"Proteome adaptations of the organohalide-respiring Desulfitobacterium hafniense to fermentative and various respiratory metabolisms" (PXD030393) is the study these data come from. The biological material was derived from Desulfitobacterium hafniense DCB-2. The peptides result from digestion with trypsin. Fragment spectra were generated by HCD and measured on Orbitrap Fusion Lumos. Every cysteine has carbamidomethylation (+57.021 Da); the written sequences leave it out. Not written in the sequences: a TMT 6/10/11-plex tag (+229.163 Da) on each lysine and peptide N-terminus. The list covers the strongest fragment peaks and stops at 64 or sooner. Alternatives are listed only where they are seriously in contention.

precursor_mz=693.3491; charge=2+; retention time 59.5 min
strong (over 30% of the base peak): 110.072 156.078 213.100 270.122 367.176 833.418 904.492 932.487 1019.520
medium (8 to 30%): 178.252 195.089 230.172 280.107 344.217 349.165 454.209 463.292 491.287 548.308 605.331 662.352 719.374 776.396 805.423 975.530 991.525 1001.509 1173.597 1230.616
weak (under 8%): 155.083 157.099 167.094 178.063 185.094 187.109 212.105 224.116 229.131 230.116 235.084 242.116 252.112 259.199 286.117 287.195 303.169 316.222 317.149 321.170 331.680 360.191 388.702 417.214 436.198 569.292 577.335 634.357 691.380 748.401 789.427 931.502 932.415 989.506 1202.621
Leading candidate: GGFGGGGGGVSPGGH
Estimated probability: 99%
PTMs: only the fixed ones
Elemental formula: C56[13C]4H89N18[15N]O19
Explained intensity: 88%
Cleavages seen: 14 of 14
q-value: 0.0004
Protein: TPM domain-containing protein (Dhaf_3077, B8G039)
Species: Desulfitobacterium hafniense
Neutral mass: 1384.684 Da
Cleavage: one end was not made by the enzyme
Order taken from the database: none
Labelled peaks: y1 at 156.078, y2 at 213.100, y3 at 270.122, y4 at 367.176, y5 at 454.209, b1 at 287.195, b2 at 344.217, b3 at 491.287, b4 at 548.308, b5 at 605.331, b6 at 662.352, b7 at 719.374, b8 at 776.396, b9 at 833.418, b10 at 932.487, b11 at 1019.520, b13 at 1173.597, b14 at 1230.616, y2-H2O at 195.089, y3-H2O at 252.112, y4-H2O at 349.165, y5-H2O at 436.198, b11-H2O at 1001.509, a1 at 259.199, a2 at 316.222, a3 at 463.292, a5 at 577.335, a6 at 634.357, a7 at 691.380, a8 at 748.401, a9 at 805.423, a10 at 904.492, a11 at 991.525, a14 at 1202.621, internal-PG at 155.083, internal-GV at 157.099, internal-SP at 185.094, internal-VS at 187.109, internal-PGG at 212.105, internal-SPG at 242.116, Imm-H at 110.072, whole tag at 230.172